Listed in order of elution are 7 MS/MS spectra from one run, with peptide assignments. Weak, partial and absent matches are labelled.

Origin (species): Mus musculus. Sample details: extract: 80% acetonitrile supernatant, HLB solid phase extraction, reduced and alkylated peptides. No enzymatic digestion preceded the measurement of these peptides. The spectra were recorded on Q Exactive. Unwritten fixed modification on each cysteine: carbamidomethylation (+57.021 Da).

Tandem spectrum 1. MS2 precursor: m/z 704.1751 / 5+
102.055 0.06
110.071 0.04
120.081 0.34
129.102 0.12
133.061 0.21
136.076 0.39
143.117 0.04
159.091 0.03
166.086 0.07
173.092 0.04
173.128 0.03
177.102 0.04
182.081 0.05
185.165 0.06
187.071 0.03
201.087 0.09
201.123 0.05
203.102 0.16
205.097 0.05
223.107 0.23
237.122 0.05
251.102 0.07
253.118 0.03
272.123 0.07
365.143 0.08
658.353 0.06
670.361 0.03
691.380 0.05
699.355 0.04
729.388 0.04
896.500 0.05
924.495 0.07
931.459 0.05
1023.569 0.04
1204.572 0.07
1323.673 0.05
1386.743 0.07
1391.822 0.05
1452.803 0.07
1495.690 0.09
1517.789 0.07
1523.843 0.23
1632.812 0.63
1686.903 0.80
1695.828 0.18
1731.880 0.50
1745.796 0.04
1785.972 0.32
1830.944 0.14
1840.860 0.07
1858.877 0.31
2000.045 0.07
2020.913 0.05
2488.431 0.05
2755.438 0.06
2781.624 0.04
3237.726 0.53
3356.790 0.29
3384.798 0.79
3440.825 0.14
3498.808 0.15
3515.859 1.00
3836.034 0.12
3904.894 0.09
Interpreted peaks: none made
Suggested sequence: no confident match

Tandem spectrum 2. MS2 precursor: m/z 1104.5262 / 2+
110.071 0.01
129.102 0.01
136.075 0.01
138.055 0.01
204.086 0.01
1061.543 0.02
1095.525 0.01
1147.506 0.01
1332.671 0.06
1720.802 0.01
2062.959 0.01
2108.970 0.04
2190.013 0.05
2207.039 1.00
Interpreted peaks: {"1061.543": "y10+", "1332.671": "y12+", "1147.506": "b9+", "1095.525": "precursor-H2O++", "136.075": "Imm-Y"}
Suggested sequence: SYYTVFDRDNNRVGFANAV
How sure: low, 60%
Alternatives: something unlisted (low, 40%)

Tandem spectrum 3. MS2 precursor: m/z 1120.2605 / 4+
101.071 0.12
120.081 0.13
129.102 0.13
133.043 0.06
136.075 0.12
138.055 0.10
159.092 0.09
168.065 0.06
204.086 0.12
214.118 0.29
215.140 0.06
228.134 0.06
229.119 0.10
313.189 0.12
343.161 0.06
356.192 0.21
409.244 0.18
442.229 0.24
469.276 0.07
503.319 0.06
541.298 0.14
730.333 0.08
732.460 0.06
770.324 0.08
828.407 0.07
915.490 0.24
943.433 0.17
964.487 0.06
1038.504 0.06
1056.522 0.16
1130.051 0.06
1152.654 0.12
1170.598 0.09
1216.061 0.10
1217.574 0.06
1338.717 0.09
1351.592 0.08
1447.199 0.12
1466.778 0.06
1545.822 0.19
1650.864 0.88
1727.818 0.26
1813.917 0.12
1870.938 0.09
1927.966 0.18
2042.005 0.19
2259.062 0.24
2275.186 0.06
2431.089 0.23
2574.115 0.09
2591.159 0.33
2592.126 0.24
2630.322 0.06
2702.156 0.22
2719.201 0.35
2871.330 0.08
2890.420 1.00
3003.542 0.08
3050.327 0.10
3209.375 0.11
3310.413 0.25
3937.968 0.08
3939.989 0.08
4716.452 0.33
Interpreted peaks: none made
Suggested sequence: unassigned

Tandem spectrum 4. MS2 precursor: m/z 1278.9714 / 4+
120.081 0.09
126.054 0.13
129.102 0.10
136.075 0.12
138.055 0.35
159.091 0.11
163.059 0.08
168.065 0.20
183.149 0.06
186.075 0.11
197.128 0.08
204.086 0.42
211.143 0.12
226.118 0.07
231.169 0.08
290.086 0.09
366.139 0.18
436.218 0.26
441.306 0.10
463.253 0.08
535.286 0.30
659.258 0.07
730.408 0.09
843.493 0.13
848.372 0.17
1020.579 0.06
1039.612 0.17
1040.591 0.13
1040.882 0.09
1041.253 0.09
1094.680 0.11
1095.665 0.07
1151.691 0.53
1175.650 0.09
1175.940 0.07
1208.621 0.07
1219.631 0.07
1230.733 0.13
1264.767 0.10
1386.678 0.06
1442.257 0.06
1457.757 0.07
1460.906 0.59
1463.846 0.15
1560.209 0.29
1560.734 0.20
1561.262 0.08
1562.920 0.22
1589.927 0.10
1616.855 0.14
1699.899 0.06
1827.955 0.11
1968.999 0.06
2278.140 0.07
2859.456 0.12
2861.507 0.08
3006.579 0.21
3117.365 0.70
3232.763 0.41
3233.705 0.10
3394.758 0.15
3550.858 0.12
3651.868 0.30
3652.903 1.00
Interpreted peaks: none made
Suggested sequence: none found

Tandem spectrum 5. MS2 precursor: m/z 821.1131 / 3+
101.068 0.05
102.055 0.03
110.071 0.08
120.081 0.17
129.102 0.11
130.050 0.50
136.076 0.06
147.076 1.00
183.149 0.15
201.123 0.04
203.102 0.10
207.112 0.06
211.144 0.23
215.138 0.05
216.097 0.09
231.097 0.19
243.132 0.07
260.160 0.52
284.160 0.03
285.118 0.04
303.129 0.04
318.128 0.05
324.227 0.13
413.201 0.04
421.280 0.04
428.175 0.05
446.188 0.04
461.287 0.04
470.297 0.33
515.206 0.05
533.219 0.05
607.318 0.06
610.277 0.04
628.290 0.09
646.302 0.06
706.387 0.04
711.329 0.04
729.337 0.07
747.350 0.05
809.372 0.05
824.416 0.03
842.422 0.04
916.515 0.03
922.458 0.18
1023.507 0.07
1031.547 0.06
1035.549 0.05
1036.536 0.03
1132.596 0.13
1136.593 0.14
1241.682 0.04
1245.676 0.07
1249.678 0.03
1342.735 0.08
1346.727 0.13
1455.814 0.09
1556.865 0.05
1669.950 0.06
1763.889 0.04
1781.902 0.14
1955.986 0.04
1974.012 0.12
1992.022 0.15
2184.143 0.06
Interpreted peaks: {"147.076": "y1+", "260.160": "y2+", "470.297": "y4+", "231.097": "b2+", "318.128": "b3+", "446.188": "b4+", "533.219": "b5+", "646.302": "b6+", "747.350": "b7+", "1992.022": "b18+", "130.050": "y1-NH3+", "243.132": "y2-NH3+", "428.175": "b4-H2O+", "515.206": "b5-H2O+", "628.290": "b6-H2O+", "729.337": "b7-H2O+", "842.422": "b8-H2O+", "1763.889": "b16-H2O+", "1974.012": "b18-H2O+", "1036.536": "b19-NH3++", "2184.143": "b20-H2O+", "203.102": "a2+", "183.149": "internal LP-CO", "201.123": "internal SL", "211.144": "internal LP", "215.138": "internal LT", "216.097": "internal SQ", "285.118": "internal SQS-H2O", "303.129": "internal SQS", "324.227": "internal LPL", "421.280": "internal LPLP", "461.287": "internal LHLP", "102.055": "Imm-E", "110.071": "Imm-H"}
Suggested sequence: TESQSLTLTDVENLHLPLPLLQ
How sure: high, 90%

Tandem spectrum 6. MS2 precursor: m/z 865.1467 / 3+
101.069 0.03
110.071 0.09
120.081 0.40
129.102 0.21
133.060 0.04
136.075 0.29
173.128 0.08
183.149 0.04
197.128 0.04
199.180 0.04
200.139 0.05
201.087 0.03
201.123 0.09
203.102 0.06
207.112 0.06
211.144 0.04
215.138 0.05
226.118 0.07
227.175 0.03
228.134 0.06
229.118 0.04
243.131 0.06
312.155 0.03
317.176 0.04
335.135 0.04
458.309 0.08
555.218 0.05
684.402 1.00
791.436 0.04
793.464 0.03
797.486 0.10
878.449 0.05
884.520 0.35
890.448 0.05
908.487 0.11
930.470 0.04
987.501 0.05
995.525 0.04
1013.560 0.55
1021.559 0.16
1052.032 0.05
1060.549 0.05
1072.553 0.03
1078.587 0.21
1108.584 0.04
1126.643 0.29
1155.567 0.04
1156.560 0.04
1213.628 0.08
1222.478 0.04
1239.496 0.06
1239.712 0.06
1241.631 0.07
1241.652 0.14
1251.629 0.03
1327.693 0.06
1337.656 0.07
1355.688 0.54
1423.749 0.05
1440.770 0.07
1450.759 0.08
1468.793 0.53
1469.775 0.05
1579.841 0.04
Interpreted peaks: none made
Suggested sequence: unknown

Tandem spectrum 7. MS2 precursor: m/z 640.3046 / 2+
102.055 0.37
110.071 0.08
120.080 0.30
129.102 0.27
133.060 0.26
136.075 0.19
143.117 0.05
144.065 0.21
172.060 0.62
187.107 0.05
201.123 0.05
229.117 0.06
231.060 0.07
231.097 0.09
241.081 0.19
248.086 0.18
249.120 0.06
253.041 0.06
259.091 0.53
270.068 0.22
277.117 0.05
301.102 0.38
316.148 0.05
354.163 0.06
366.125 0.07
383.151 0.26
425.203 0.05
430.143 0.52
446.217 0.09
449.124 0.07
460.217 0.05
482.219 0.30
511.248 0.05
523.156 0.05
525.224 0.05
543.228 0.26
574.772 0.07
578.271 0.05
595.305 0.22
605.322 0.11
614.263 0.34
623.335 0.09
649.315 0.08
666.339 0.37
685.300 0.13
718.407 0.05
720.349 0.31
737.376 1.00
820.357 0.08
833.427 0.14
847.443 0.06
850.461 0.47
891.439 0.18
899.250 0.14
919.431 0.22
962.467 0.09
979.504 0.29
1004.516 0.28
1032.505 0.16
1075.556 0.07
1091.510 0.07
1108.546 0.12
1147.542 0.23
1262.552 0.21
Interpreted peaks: {"133.060": "y2+", "248.086": "y3+", "187.107": "b2+", "919.431": "b10+", "1147.542": "b12+", "891.439": "a10+"}
Suggested sequence: SVSSSSPISSLDGG
How sure: high, 90%